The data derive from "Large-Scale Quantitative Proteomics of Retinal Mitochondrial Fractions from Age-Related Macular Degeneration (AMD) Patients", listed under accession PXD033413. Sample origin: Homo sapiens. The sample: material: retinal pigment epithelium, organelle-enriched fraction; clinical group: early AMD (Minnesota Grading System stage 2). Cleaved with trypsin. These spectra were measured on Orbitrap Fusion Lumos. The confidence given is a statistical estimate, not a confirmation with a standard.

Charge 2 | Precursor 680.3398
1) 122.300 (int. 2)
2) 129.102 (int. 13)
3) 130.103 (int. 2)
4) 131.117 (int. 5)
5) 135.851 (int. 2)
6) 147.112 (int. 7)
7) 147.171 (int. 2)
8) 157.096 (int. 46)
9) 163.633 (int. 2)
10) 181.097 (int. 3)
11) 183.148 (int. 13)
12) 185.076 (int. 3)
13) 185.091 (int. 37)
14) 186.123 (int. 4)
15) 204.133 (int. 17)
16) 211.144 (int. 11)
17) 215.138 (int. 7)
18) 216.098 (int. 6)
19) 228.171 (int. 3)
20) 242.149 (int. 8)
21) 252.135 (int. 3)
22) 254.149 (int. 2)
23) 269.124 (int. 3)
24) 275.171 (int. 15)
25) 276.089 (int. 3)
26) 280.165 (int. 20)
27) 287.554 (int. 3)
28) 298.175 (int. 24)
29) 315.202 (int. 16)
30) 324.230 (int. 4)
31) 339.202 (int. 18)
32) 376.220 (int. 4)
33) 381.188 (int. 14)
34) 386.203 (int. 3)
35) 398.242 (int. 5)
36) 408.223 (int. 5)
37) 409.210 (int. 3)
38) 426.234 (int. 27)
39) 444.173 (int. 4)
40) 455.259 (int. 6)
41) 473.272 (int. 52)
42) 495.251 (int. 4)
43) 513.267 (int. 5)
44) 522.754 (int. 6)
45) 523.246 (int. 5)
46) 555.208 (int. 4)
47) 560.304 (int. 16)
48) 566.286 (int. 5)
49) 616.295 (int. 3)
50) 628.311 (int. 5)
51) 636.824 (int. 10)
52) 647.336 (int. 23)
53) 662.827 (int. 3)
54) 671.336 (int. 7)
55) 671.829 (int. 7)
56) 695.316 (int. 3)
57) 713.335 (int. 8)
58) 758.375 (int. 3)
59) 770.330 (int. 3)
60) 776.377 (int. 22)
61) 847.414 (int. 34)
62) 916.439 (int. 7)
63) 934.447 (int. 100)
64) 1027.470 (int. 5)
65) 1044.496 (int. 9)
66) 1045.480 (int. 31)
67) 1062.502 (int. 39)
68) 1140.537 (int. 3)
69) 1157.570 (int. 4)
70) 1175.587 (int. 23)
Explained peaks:
129.10  y1-H2O
130.10  y1-H2O M+1
147.11  y1
157.10  a2
183.15  internal PL-CO
185.09  b2
186.12  y2-H2O
204.13  y2
211.14  internal PL
216.10  internal QS
242.15  internal LQ
275.17  y3
280.17  b3-H2O
298.18  b3
339.20  internal PLQ
376.22  y4
398.24  a4
408.22  b4-H2O
409.21  b4-NH3
426.23  b4
455.26  y5-H2O
473.27  y5
495.25  b5-H2O
513.27  b5
522.75  y11-H2O(2+)
523.25  y11-NH3(2+)
560.30  y6
628.31  y13-NH3(2+)
636.82  y13(2+)
647.34  y7
671.34  p-H2O(2+)
671.83  p-NH3(2+)
776.38  y8
847.41  y9
916.44  y10-H2O
934.45  y10
1044.50  y11-H2O
1045.48  y11-NH3
1062.50  y11
1157.57  y12-H2O
1175.59  y12
Peptide: SPLQSAESSPTAGK
ID confidence: firm
Modified residues: none
Explained intensity: 85%
Bonds covered: 13 of 13
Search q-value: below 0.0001
Organism: Homo sapiens
Neutral mass: 1358.665 Da
Order not fixed by the main ion series: none